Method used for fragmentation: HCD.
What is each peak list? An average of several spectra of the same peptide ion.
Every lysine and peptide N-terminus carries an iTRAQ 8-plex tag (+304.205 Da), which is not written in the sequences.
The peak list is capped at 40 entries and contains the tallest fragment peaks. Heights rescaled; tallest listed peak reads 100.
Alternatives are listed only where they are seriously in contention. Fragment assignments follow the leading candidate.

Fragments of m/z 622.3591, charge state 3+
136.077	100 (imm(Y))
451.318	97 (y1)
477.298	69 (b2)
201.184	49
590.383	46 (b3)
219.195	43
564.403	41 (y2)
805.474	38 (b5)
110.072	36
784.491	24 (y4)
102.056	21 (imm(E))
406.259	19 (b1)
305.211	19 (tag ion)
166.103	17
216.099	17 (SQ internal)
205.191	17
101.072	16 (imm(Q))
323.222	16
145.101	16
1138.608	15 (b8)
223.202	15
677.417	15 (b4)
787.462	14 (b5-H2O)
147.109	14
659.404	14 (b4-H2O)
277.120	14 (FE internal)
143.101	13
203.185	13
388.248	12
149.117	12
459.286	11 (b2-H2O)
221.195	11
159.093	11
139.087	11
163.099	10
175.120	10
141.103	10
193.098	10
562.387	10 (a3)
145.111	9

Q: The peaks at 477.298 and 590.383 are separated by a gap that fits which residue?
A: That is a gap of 113.085, so it matches leucine or isoleucine (L/I) (residue mass 113.084).

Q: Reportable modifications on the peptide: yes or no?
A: Nope.

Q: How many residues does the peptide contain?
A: 11 residues long.

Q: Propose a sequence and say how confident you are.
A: TAISQFEGYIK (prob. 99%)

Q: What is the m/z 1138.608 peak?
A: The peak at m/z 1138.608 is b8: the first 8 residues (TAISQFEG), charge 1+.

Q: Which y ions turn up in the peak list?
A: y1, y2 and y4.

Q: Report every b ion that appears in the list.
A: b1, b2, b3, b4, b5 and b8.